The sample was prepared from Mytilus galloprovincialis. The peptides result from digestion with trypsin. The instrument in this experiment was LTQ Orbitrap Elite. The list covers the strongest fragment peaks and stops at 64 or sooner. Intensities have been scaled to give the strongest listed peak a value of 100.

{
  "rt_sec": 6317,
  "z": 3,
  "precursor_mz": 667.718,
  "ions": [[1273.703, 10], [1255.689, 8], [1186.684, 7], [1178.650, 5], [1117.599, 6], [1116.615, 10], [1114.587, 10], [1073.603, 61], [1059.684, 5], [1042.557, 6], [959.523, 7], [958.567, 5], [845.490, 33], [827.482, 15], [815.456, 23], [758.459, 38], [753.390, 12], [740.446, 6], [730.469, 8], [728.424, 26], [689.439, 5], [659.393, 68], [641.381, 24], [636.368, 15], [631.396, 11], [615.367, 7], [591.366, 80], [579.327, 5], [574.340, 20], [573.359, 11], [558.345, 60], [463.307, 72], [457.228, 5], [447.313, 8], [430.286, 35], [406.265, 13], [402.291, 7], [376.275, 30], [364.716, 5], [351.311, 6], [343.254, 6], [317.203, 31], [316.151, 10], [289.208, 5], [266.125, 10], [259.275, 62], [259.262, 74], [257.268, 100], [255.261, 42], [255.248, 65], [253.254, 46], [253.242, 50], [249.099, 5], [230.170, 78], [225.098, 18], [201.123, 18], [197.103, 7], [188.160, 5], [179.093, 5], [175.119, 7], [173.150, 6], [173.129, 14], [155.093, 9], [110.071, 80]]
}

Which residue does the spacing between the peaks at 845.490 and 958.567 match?
Delta = 113.077; match: leucine or isoleucine (L/I) (residue mass 113.084).

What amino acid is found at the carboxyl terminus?
Lysine [K].

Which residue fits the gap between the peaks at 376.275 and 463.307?
Observed difference: 87.032. Matching residue: serine (S). Residue mass: 87.032.

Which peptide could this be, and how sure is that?
  (+229.16)-SIQTVSLDLSHQSK(+229.16), 99%

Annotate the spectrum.
110.071 = imm(H), 173.129 = TV-CO internal, 197.103 = SH-CO internal, 201.123 = TV internal, 225.098 = SH internal, 230.170 = cleaved tag, 266.125 = HQ internal, 289.208 = a1, 316.151 = SLD internal, 317.203 = b1, 364.716 = y4 2+, 376.275 = y1, 402.291 = a2, 430.286 = b2, 463.307 = y2, 558.345 = b3, 573.359 = y3-H2O, 574.340 = y3-NH3, 591.366 = y3, 631.396 = a4, 641.381 = b4-H2O, 659.393 = b4, 728.424 = y4, 730.469 = a5, 740.446 = b5-H2O, 758.459 = b5, 815.456 = y5, 827.482 = b6-H2O, 845.490 = b6, 958.567 = b7, 1073.603 = b8, 1186.684 = b9

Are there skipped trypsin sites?
Missed sites: 0.